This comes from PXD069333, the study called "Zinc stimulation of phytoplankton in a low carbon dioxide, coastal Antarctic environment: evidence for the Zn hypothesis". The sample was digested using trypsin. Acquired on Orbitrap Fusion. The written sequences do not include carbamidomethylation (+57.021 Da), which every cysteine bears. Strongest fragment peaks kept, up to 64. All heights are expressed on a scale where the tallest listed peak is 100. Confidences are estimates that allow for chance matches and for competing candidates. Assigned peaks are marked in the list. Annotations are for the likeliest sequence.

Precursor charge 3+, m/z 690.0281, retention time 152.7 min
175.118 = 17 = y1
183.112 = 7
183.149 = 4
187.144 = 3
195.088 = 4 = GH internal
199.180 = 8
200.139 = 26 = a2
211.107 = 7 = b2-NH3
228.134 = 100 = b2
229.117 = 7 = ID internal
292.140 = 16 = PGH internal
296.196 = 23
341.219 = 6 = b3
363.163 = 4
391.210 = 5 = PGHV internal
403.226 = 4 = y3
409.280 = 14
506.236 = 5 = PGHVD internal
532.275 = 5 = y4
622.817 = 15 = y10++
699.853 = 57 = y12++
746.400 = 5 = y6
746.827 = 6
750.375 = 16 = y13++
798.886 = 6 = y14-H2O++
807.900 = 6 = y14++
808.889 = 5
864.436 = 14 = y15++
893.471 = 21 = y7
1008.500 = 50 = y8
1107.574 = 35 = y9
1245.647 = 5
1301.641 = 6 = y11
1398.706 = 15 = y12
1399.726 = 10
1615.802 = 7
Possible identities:
1. INIIDTPGHVDFTLEVER (fairly confident)
2. INLIDTPGHVDFTLEVER (doubtful)
Modified residues: none; Theoretical neutral mass: 2067.0637 Da; Intensity explained: 83%; Measured neutral mass: 2067.062 Da; Order not fixed by the main ion series: I1-N2, T13-L14, V16-E17